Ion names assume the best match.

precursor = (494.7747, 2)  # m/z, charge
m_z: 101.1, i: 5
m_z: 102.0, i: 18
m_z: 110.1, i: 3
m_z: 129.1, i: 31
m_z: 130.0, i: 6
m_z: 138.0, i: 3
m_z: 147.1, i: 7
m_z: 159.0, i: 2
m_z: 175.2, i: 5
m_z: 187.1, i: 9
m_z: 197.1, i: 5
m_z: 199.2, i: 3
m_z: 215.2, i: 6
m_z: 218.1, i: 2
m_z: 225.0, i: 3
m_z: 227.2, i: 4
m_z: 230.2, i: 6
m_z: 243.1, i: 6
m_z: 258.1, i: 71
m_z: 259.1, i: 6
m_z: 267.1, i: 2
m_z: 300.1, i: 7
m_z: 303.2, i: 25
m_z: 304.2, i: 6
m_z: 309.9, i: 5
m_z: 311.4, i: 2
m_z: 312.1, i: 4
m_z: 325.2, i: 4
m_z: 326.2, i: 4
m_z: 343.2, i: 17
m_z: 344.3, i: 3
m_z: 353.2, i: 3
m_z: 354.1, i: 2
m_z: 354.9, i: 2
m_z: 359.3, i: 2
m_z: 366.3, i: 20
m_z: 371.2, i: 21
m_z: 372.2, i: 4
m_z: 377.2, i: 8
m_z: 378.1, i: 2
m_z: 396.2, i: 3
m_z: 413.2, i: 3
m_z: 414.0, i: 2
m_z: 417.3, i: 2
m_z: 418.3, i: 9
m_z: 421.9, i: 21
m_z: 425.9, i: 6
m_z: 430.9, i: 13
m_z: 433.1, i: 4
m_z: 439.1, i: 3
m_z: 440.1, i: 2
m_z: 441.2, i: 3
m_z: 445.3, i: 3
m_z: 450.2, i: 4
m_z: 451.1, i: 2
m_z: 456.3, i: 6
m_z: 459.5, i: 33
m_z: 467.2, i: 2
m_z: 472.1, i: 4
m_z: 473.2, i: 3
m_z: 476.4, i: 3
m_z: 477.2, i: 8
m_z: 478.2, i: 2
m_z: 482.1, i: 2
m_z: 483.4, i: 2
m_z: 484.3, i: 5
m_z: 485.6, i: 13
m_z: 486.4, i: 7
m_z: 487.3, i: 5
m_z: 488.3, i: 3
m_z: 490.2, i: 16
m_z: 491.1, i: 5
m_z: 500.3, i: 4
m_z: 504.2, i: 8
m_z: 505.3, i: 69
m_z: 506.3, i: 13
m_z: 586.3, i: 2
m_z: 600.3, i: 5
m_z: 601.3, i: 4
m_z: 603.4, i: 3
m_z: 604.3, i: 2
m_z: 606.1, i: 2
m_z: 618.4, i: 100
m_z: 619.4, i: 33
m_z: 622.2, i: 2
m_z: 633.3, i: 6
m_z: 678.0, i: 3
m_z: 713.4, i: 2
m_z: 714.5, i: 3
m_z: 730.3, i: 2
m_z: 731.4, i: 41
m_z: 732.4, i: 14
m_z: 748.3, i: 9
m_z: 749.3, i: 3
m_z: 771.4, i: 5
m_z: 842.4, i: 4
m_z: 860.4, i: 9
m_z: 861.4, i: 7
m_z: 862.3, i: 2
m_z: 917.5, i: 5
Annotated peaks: 147.1 y1 +K, 303.2 y2 +R, 418.3 y3 +D, 505.3 y4 +S, 618.4 y5 +L, 731.4 y6 +I, 366.3 y6++, 860.4 y7 +E, 430.9 y7++, 917.5 y8 +G, 459.5 y8++, 129.1 b2 +AG, 258.1 b3 +E, 371.2 b4 +I, 484.3 b5 +L, 600.3 y5-H2O, 713.4 y6-H2O, 714.5 y6-NH3, 353.2 b4-H2O, 101.1 a2, 230.2 a3, 343.2 a4, 421.9 b8++ or y7-H2O++, 485.6 precursor-H2O++, 372.2 b4 isotope, 506.3 y4 isotope, 619.4 y5 isotope, 732.4 y6 isotope
Leading candidate: AGEILSDRK [99%]
Mods: none | Chemical formula: C41H73N13O15 | Precursor error: -0.1 ppm | Matched intensity: 66% | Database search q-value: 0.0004 | From protein: Nebulin (NEB, P20929) | Position in protein: 3896-3904 | Measured neutral mass: 987.535 Da | Order taken from the database: none

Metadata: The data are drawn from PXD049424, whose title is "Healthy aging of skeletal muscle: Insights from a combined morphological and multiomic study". The sample derives from Homo sapiens. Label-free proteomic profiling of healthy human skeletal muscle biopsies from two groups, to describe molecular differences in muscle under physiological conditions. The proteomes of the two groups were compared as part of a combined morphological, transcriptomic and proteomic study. Recorded for this sample: material: skeletal muscle biopsy; clinical group: healthy (no neuromuscular disorder); extract: whole tissue protein lysate, tryptic digest. Proteins were subjected to digestion with trypsin. Measured on Orbitrap Fusion Lumos (HCD). The fragment scans are low resolution (about ±0.5 m/z).